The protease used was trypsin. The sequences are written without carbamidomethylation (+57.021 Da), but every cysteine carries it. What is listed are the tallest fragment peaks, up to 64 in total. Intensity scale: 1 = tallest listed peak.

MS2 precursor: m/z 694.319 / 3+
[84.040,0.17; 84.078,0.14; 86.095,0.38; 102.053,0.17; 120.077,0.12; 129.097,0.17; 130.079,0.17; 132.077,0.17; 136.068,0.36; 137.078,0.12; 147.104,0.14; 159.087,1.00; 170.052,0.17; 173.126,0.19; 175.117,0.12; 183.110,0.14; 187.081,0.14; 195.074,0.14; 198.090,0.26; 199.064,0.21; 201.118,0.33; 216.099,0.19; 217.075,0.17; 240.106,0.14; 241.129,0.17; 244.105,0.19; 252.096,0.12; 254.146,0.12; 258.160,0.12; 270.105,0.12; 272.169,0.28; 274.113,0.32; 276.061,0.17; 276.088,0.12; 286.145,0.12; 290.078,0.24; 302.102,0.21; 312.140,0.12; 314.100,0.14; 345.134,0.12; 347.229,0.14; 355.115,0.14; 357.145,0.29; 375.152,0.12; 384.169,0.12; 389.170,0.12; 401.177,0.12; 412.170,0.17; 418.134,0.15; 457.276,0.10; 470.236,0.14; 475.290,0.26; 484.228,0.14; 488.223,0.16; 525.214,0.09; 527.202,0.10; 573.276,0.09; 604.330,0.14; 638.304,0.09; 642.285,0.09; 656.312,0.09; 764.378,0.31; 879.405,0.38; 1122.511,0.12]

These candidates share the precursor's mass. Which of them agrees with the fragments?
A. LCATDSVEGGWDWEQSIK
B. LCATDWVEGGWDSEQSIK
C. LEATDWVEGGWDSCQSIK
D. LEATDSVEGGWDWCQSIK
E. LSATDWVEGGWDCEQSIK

Option E.

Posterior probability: 0.99
Annotated peaks:
347.229	y3
475.290	y4
604.330	y5
764.378	y6
879.405	y7
1122.511	y9
201.118	b2
272.169	b3
488.223	b5
457.276	y4-H2O
183.110	b2-H2O
254.146	b3-H2O
470.236	b5-H2O
656.312	b6-H2O
173.126	a2
286.145	int(VEG)
375.152	int(SATD)
86.095	imm(L/I)
102.053	imm(E)